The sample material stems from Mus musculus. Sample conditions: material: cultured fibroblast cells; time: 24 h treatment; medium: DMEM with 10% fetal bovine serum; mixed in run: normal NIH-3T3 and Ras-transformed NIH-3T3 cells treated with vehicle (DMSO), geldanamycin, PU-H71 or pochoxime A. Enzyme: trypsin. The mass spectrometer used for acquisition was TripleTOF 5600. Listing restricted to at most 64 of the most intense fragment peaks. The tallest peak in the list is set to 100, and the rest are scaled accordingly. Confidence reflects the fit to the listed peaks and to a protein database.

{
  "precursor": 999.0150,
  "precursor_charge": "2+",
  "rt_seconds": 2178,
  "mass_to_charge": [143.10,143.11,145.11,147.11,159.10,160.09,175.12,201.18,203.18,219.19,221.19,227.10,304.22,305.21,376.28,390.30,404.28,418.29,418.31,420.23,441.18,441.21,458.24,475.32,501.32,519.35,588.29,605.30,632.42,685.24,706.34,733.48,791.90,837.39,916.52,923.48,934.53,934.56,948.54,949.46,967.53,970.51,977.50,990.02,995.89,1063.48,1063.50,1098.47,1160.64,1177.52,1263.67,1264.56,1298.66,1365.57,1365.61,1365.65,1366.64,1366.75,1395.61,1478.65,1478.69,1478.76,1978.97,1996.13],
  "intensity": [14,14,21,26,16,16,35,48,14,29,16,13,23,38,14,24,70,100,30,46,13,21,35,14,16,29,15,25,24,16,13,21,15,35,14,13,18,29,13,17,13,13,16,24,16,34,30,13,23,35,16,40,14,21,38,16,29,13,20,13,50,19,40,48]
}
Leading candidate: [+304.2054]-LTITSNPEMTFPGER
Probability: 99%
Alternatives: none in contention
Precursor error: -4.4 ppm; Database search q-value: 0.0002; Source protein: Protein unc-45 homolog A (Unc45a, Q99KD5); Position in protein: 715-729; Protein's organism: Mus musculus; Order not shown by the fragments: P7-E8, P12-E14
Ions assigned: 175.12 -> y1 | 458.24 -> y4 | 605.30 -> y5 | 706.34 -> y6 | 837.39 -> y7 | 1063.48 -> y9 | 1177.52 -> y10 | 1264.56 -> y11 | 1365.61 -> y12 | 1478.69 -> y13 | 418.29 -> b1 | 519.35 -> b2 | 632.42 -> b3 | 733.48 -> b4 | 934.56 -> b6 | 1160.64 -> b8 | 441.21 -> y4-17 | 501.32 -> b2-18 | 390.30 -> a1 | 990.02 -> precursor-18(2+) | 227.10 -> int. PE | 305.21 -> intact tag